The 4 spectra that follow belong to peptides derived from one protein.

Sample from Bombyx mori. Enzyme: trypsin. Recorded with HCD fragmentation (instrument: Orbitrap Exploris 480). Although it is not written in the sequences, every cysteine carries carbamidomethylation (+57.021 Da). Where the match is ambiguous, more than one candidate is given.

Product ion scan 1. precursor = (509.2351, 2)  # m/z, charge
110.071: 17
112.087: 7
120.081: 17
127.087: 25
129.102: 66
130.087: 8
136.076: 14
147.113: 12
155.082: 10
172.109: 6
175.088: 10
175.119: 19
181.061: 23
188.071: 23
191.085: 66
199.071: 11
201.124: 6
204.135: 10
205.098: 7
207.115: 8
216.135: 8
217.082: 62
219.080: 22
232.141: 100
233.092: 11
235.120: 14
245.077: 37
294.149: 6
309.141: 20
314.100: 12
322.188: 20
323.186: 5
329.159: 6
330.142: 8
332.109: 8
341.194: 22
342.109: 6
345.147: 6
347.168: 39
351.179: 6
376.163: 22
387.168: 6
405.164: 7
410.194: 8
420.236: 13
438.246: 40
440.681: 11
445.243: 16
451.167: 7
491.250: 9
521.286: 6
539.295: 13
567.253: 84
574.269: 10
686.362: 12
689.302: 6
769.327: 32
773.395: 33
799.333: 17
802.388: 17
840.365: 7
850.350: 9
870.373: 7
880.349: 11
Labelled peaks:
110.071	immonium H
120.081	immonium F
129.102	y(1)-H2O
130.087	y(1)-NH3
147.113	y(1)
204.135	y(2)
217.082	a(2)
245.077	b(2)
314.100	b(3)-H2O
332.109	b(3)
341.194	y(3)
420.236	y(4)-H2O
438.246	y(4)
521.286	y(5)-H2O
539.295	y(5)
686.362	y(6)
773.395	y(7)
Best hit: DESFTPHGK, very strong

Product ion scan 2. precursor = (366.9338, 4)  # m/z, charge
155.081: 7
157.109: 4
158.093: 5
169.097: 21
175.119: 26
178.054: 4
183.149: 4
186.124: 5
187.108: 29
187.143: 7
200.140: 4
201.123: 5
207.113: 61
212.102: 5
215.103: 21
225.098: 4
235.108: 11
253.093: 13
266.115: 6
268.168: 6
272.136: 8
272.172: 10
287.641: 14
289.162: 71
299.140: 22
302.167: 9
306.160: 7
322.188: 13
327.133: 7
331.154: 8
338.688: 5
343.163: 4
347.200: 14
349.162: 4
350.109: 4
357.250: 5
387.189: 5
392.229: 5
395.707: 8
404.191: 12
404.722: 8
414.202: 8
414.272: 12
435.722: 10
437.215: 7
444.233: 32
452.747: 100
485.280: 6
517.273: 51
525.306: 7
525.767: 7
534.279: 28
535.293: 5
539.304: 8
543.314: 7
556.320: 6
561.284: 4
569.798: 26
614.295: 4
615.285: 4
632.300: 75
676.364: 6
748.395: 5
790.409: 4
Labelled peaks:
157.109	y(1)-H2O
158.093	y(1)-NH3
175.119	y(1)
272.172	y(2)
299.140	a(2)
302.167	y(7)³⁺
327.133	b(2)
338.688	y(5)-NH3²⁺
347.200	y(5)²⁺
349.162	internal PNH
395.707	y(6)-NH3²⁺
444.233	y(7)-NH3²⁺
452.747	y(7)²⁺
525.767	y(8)-NH3²⁺
534.279	y(8)²⁺
539.304	y(4)-NH3
561.284	y(9)-NH3²⁺
569.798	y(9)²⁺
676.364	y(5)-NH3
790.409	y(6)-NH3
Best hit: YYAYPNHQRPR, very strong

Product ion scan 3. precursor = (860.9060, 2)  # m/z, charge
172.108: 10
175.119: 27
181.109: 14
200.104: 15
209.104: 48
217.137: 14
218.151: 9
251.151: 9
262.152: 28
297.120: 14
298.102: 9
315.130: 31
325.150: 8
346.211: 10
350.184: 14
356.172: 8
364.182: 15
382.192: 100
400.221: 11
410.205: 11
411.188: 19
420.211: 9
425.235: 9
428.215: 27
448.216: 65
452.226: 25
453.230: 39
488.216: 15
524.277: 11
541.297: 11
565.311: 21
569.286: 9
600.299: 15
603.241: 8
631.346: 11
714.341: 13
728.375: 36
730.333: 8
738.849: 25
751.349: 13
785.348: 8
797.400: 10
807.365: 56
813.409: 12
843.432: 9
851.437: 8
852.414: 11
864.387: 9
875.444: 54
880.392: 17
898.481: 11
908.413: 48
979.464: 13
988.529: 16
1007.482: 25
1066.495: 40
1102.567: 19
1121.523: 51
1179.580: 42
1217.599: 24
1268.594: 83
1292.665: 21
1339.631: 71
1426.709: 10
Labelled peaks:
175.119	y(1)
181.109	internal HA-CO
209.104	internal HA
217.137	a(2)
251.151	internal LH
262.152	y(2)
356.172	internal HAF
364.182	b(3)-H2O
382.192	b(3)
425.235	a(4)
448.216	y(4)
453.230	b(4)
600.299	b(5)
714.341	b(6)
730.333	b(13)²⁺
738.849	y(13)²⁺
807.365	y(7)
813.409	b(7)
908.413	y(8)
1007.482	y(9)
1121.523	y(10)
1268.594	y(11)
1339.631	y(12)
Best hit: MLHAFNVTPFDGESR, very strong

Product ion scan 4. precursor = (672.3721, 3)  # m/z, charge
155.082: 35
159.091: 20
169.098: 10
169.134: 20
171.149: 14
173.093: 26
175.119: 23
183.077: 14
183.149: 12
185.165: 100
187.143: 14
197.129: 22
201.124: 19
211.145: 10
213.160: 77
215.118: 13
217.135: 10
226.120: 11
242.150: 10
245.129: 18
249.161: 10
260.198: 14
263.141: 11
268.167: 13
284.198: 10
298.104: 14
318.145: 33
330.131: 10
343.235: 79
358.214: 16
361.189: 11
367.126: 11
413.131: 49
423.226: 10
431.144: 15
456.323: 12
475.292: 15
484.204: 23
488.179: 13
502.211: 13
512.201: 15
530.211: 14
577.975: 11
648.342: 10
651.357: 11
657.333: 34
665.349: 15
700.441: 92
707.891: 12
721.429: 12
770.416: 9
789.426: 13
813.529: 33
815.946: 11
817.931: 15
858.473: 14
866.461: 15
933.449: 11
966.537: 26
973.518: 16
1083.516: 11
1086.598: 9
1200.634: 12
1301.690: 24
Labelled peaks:
185.165	a(2)
213.160	b(2)
226.120	internal APG
260.198	y(2)
284.198	b(3)
318.145	internal PGY
475.292	y(4)
577.975	y(15)³⁺
651.357	y(11)²⁺
707.891	y(12)²⁺
721.429	y(6)
789.426	y(13)²⁺
817.931	y(14)²⁺
858.473	y(7)
866.461	y(15)²⁺
973.518	y(8)
1086.598	y(9)
1200.634	y(10)
1301.690	y(11)
Best hit: VIAPGYITNLDHFVSQLK, very strong

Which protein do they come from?
Histone acetyltransferase type B catalytic subunit (A0A8R2AKD3).

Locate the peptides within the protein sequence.
VIAPGYITNLDHFVSQLK (98-115), DESFTPHGK (117-125), MLHAFNVTPFDGESR (126-140), YYAYPNHQRPR (211-221).

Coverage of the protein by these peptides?
The peptides include 53 of the 403 residues of the protein (13%).